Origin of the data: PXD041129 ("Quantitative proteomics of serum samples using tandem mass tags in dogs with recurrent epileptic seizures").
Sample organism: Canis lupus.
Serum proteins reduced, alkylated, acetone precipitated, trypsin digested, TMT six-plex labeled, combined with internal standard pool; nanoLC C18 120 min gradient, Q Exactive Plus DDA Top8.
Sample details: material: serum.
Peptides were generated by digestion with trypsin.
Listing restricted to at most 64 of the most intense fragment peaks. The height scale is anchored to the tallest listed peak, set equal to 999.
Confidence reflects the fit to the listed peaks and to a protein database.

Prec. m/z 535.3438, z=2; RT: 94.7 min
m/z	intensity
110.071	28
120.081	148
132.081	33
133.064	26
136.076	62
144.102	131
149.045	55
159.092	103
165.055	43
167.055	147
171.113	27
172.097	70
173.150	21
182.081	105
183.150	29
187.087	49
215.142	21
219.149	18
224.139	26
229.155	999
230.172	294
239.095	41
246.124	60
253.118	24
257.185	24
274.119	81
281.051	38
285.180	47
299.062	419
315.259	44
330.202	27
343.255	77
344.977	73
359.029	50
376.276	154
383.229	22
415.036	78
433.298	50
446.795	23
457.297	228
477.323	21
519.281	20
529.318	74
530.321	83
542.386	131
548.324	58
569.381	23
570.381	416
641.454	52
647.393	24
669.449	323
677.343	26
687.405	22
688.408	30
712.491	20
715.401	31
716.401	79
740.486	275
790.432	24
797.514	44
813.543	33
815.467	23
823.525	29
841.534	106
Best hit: [TMT6plex]-LNLVATPL
How sure: almost certain
Monoisotopic mass: 1068.6746 Da; Explained intensity: 52%; Backbone bonds with an ion: 6 of 7; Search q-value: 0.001; Termini: one end was not made by the enzyme; Order taken from the database: P7-L8
Ion assignments:
y2: 229.155
b3: 570.381
b4: 669.449
intact tag: 230.172
b5: 740.486
b2: 457.297
a3: 542.386
b6: 841.534
b1: 343.255
a4: 641.454
a1: 315.259
a6: 813.543
b6-18: 823.525
y3: 330.202
VA internal: 171.113
y4-18: 383.229
a5: 712.491